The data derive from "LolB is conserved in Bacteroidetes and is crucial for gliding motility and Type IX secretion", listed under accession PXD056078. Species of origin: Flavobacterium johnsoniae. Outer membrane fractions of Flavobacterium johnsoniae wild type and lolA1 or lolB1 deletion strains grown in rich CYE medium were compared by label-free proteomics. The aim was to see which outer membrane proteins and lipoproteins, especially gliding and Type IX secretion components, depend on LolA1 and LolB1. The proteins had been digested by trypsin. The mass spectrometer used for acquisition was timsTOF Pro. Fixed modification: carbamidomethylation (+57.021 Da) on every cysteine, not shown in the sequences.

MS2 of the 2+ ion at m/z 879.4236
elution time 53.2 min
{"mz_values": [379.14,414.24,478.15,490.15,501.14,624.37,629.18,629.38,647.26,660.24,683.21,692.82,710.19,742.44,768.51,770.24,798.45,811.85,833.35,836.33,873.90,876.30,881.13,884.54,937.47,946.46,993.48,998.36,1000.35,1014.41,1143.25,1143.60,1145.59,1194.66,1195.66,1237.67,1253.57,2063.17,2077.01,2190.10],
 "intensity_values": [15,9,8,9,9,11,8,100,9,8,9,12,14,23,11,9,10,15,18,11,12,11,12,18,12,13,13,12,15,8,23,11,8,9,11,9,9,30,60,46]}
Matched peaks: 629.38 (y5) | 884.54 (y8) | 998.36 (b9-H2O) | 1194.66 (y10) | 1195.66 (y10 13C)
Possible identities:
1) SDNCSYFAAIPFPIR: 60%
2) another sequence or form: 40%
Measured neutral mass: 1756.833 Da